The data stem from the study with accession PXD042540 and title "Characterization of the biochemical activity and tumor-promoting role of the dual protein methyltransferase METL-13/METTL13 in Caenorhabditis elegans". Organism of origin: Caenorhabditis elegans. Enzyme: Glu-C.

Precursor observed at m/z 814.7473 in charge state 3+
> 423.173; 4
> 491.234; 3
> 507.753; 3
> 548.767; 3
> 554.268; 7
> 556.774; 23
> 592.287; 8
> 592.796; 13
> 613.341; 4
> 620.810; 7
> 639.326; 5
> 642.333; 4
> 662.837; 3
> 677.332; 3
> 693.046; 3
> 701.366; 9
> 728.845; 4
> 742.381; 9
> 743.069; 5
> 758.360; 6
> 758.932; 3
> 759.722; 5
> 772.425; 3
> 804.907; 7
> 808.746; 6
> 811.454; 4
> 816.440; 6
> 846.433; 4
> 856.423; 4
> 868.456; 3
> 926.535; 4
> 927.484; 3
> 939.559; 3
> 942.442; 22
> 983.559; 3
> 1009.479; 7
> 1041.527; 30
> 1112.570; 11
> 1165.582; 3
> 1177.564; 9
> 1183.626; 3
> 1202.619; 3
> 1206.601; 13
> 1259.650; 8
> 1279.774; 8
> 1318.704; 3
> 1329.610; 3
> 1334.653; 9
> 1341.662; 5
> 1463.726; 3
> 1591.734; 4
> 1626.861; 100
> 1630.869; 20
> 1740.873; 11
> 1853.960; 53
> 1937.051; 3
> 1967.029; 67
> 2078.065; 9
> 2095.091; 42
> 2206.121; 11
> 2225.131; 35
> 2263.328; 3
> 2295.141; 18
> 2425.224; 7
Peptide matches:
1. GAQKAWDNAVAAGTDGKVILQEAE: almost certain, 99%
Modified residues: none
Mass error: +0.6 ppm
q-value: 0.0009
Protein: Lupus La protein (ssb-1, O01806)
Protein's organism: Caenorhabditis elegans
Neutral mass: 2441.220 Da
Ion assignments: 1202.619 y11, 1259.650 y12, 701.366 y14++, 642.333 b6, 942.442 b9, 1041.527 b10, 1112.570 b11, 556.774 b11++, 592.287 b12++, 620.810 b13++, 1341.662 b14, 728.845 b15++, 1740.873 b18, 1853.960 b19, 927.484 b19++, 1967.029 b20, 2095.091 b21, 2295.141 b23, 742.381 y15-NH3++, 1165.582 b12-H2O, 2078.065 b21-NH3, 2206.121 b22-H2O, 808.746 prec-H2O+++